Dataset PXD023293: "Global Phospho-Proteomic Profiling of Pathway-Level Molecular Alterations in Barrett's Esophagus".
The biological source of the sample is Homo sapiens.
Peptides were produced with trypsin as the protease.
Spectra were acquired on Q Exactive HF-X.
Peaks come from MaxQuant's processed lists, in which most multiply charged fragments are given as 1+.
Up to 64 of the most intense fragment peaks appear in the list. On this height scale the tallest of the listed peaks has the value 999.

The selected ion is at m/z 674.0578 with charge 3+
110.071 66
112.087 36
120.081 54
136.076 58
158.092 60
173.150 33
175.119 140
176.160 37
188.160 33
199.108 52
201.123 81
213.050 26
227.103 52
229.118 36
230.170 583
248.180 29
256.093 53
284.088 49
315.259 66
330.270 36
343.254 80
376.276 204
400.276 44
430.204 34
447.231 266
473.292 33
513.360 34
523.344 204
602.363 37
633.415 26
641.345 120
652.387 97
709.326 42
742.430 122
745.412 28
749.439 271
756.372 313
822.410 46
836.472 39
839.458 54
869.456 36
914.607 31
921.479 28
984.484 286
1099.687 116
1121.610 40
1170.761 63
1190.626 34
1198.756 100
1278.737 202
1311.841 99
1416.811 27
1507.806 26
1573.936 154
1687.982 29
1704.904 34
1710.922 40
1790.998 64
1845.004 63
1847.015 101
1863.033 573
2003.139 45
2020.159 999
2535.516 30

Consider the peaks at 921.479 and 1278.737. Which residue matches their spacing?
That is a gap of 357.258, so it matches lysine (K) with a TMT 6/10/11-plex tag (residue mass 357.258).

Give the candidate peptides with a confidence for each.
(tmt)-LGLNDK(tmt)VLFDNTGR
Chance of being right: 0.99

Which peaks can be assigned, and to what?
175.119 -> y1, 447.231 -> y4, 709.326 -> y6, 822.410 -> y7, 921.479 -> y8, 1278.737 -> y9, 1507.806 -> y11, 839.458 -> y13^2, 343.254 -> b1, 400.276 -> b2, 513.360 -> b3, 742.430 -> b5, 1099.687 -> b6, 1198.756 -> b7, 1311.841 -> b8, 1573.936 -> b10, 1687.982 -> b11, 158.092 -> y1-NH3, 430.204 -> y4-NH3, 315.259 -> a1, 1170.761 -> a7, 2020.159 -> precursor, 112.087 -> imm R-NH3, 120.081 -> imm F, 230.170 -> whole tag

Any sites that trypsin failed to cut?
missed=1; after K6.